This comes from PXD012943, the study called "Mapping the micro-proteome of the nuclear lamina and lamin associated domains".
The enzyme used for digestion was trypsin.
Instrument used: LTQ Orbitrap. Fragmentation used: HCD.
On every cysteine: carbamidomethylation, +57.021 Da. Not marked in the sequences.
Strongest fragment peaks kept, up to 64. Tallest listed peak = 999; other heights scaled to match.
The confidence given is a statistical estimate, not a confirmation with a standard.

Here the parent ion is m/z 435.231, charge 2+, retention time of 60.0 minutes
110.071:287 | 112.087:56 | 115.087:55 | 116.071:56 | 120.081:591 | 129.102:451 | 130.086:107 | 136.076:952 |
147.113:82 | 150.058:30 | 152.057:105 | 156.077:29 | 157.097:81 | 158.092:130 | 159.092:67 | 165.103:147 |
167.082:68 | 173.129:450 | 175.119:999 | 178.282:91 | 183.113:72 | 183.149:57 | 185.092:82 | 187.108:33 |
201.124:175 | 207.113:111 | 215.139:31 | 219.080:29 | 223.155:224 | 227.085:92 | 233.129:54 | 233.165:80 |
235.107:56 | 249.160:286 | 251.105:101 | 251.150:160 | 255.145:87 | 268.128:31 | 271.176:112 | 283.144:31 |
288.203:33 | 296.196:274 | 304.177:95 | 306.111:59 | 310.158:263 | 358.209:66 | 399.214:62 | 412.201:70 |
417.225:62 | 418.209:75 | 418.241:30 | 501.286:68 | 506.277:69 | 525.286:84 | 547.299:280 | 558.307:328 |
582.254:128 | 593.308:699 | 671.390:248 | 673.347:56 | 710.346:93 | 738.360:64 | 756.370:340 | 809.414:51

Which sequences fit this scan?
IYSMSLR [99%]

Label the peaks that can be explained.
| m/z | ion |
|---|---|
| 175.119 | y1 |
| 288.203 | y2 |
| 506.277 | y4 |
| 593.308 | y5 |
| 756.370 | y6 |
| 582.254 | b5 |
| 158.092 | y1-NH3 |
| 271.176 | y2-NH3 |
| 358.209 | y3-NH3 |
| 738.360 | y6-H2O |
| 249.160 | a2 |
| 306.111 | internal SMS |
| 112.087 | imm. R-NH3 |
| 136.076 | imm. Y |